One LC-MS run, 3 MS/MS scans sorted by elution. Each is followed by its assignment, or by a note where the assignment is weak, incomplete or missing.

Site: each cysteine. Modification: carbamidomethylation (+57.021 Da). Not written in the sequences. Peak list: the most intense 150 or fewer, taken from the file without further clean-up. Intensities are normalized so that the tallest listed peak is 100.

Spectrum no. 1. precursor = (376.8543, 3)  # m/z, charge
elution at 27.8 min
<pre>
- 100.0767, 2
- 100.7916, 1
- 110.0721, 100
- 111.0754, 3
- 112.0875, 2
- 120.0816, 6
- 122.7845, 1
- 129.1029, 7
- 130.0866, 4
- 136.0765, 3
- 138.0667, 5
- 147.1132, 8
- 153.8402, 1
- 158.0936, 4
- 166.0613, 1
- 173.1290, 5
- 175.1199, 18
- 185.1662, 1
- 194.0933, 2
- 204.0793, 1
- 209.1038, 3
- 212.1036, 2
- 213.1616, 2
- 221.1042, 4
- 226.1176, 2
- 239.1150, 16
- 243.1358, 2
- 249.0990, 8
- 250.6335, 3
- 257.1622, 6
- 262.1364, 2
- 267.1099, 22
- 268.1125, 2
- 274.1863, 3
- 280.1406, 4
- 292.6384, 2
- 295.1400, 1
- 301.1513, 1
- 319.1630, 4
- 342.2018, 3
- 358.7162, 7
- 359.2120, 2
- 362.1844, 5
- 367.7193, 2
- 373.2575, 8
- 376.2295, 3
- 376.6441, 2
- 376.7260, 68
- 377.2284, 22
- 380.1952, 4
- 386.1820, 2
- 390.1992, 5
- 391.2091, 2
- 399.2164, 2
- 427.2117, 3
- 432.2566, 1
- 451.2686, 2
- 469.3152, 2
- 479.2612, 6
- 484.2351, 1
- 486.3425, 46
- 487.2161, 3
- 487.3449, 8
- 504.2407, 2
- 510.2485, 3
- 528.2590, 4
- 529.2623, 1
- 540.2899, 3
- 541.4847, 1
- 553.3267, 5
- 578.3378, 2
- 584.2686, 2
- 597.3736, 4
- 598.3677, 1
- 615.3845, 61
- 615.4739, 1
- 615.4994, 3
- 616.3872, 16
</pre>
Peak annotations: imm H = 110.07, imm H iso1 = 111.08, imm F = 120.08, y_1-H2O = 129.10, y_1-NH3 = 130.09, y_1 = 147.11, y_2 = 262.14, b_3 = 280.14, y_6-NH3²⁺ = 292.64, y_6²⁺ = 301.15, y_3 = 319.16, int HFT = 386.18, y_4 = 390.20, a_4 = 399.22, b_4 = 427.21, y_5-NH3 = 487.22, y_5 = 504.24, b_5-H2O = 510.25, b_5 = 528.26, b_5 iso1 = 529.26, y_6-NH3 = 584.27
Best match: AAHFTPNAGDK
Match probability: 0.98

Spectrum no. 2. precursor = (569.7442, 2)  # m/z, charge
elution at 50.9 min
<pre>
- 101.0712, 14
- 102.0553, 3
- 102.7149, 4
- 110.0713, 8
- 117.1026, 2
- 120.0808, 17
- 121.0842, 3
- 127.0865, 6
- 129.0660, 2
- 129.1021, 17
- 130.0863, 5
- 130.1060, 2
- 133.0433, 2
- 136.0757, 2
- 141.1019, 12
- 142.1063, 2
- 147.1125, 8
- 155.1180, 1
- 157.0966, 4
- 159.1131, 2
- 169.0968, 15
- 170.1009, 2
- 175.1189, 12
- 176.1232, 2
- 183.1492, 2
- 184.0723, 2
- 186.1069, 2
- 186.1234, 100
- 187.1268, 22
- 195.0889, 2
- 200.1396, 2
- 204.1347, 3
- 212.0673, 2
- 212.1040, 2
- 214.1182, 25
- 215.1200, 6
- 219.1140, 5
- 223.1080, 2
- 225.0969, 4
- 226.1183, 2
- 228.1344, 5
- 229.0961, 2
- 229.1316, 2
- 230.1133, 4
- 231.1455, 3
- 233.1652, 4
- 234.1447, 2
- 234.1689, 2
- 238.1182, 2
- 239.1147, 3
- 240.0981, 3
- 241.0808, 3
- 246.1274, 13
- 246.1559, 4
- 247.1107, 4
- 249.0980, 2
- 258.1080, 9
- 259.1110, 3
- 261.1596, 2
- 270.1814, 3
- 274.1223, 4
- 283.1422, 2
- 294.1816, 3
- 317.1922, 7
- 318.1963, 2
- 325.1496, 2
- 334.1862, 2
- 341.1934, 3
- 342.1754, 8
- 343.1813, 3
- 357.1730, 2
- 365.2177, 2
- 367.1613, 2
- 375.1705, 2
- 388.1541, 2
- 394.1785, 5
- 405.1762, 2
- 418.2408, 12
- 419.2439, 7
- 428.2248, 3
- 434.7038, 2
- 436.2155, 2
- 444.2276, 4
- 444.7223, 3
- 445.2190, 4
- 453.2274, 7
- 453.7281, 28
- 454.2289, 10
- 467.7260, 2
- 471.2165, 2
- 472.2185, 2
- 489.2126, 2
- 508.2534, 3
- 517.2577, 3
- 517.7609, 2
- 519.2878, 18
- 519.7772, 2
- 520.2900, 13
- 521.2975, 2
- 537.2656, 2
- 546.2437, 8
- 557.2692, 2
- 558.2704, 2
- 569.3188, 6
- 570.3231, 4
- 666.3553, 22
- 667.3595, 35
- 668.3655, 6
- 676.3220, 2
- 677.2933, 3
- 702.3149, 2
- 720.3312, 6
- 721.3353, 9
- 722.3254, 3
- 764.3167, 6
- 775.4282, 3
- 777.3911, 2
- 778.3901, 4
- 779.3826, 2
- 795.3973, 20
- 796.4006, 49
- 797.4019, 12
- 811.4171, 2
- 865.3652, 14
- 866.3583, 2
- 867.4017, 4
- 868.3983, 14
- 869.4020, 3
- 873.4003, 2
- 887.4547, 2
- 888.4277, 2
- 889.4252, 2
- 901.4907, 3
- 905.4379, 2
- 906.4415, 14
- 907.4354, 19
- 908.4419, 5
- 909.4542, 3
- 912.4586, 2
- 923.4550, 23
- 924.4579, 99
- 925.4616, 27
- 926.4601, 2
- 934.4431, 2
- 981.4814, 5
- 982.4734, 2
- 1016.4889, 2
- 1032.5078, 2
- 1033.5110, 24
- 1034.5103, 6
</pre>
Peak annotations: a_1 = 133.04, y_1 = 175.12, y_1 iso1 = 176.12, a_2 = 246.13, b_2 = 274.12, b_3 = 375.17, y_4-H2O = 471.22, y_5 = 546.24, y_7 = 764.32, y_8 = 865.37
Best match: CLTSMGPCGR
Match probability: 0.55
Next best: something unlisted (confidence 0.45)

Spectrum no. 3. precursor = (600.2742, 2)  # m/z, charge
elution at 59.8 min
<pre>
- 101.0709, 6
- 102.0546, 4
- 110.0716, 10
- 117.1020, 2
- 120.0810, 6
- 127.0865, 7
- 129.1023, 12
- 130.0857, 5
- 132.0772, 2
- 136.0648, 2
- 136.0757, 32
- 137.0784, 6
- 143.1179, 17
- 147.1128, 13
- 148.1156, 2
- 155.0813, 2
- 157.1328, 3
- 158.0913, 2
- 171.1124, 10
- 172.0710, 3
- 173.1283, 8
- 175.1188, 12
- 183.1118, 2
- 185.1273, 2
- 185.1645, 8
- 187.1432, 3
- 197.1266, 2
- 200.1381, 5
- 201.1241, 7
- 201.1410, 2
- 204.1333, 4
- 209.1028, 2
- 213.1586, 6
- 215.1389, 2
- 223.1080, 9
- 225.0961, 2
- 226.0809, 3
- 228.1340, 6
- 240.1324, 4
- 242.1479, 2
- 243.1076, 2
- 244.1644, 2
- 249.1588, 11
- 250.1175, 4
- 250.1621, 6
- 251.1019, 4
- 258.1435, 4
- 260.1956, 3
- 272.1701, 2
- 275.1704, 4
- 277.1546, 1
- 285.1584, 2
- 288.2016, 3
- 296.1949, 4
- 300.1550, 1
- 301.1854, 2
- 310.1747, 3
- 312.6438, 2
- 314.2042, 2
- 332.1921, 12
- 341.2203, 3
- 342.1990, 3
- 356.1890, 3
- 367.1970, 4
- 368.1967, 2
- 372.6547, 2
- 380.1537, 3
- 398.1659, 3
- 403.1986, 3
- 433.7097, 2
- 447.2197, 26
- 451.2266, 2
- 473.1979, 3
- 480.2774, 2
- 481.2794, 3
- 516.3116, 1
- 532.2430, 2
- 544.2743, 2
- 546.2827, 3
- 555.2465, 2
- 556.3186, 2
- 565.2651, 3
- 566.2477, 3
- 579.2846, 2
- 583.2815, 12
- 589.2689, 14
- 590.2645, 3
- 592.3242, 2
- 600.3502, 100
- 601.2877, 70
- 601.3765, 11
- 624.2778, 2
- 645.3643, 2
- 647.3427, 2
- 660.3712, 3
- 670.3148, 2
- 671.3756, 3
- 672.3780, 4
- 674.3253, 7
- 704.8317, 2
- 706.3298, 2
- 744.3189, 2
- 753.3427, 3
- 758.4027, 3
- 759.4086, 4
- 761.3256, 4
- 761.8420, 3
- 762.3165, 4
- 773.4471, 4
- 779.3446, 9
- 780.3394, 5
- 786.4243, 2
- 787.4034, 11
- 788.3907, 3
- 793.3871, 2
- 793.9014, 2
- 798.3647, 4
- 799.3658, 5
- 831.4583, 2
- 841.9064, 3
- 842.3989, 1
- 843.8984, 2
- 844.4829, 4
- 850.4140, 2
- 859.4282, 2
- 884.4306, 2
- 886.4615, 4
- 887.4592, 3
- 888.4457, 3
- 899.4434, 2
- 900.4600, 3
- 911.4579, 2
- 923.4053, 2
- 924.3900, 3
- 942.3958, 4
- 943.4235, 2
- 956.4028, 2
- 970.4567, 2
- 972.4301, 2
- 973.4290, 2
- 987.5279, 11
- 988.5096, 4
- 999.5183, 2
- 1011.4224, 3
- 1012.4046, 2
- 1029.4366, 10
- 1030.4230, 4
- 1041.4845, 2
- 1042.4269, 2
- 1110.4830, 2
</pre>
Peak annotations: imm E = 102.05, imm Y = 136.08, imm Y iso1 = 137.08, a_2 = 143.12, y_1-NH3 = 158.09, b_2 = 171.11, y_1 = 175.12, b_3-H2O = 240.13, b_3 = 258.14, y_3 = 403.20, y_4 = 532.24, y_5 = 589.27, y_6-H2O = 761.33, y_6-NH3 = 762.32, y_6 = 779.34, y_7-H2O = 924.39, y_7 = 942.40, y_8-H2O = 1011.42, y_8-NH3 = 1012.40, y_8 = 1029.44
Best match: GISYW(kyn)GENNR
Match probability: 0.90

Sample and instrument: enzyme=trypsin. Fragmentation = HCD.